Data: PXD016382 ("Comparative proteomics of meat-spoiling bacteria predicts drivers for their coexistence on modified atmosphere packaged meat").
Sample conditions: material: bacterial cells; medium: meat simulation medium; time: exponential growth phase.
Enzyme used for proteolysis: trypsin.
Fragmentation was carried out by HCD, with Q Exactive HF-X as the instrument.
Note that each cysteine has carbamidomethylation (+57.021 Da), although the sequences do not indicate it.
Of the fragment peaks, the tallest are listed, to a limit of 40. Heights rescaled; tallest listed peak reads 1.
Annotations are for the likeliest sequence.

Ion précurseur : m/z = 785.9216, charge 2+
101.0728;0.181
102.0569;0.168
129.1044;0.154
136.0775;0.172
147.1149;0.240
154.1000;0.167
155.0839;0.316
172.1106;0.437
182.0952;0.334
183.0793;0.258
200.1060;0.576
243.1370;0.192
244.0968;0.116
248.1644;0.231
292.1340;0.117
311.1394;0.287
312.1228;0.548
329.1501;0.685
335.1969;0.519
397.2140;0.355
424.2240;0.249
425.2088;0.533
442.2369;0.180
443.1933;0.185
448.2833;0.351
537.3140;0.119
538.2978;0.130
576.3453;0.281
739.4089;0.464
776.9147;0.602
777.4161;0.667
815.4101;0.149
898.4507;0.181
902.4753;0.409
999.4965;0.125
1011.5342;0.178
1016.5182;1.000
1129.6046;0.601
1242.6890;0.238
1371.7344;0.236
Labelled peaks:
* 101.0728 = a1+
* 102.0569 = imm E
* 129.1044 = y1-H2O+
* 136.0775 = imm Y
* 147.1149 = y1+
* 172.1106 = a2+
* 182.0952 = b2-H2O+
* 183.0793 = b2-NH3+
* 200.1060 = b2+
* 243.1370 = int(EL)
* 248.1644 = y2+
* 292.1340 = int(YQ)
* 311.1394 = b3-H2O+
* 312.1228 = b3-NH3+
* 329.1501 = b3+
* 335.1969 = y3+
* 424.2240 = b4-H2O+
* 425.2088 = b4-NH3+
* 442.2369 = b4+
* 448.2833 = y4+
* 537.3140 = b5-H2O+
* 538.2978 = b5-NH3+
* 576.3453 = y5+
* 739.4089 = y6+
* 776.9147 = parent-H2O++
* 777.4161 = parent-H2O++ isotope
* 815.4101 = b7-NH3+
* 902.4753 = y7+
* 999.4965 = y8-NH3+
* 1016.5182 = y8+
* 1129.6046 = y9+
* 1242.6890 = y10+
* 1371.7344 = y11+
Match: QAELLNYYQLSTK
How sure: almost certain, 99%
Chemical formula: C71H111N17O23 | Calculated mass: 1569.8039 Da | Intensity explained: 88% | Bond coverage: 11 of 12 | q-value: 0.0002 | Protein: Hydroxymethylglutaryl-CoA synthase (mvaS, A0A1D2L756) | Observed mass: 1569.829 Da | Order not fixed by the main ion series: Q1-A2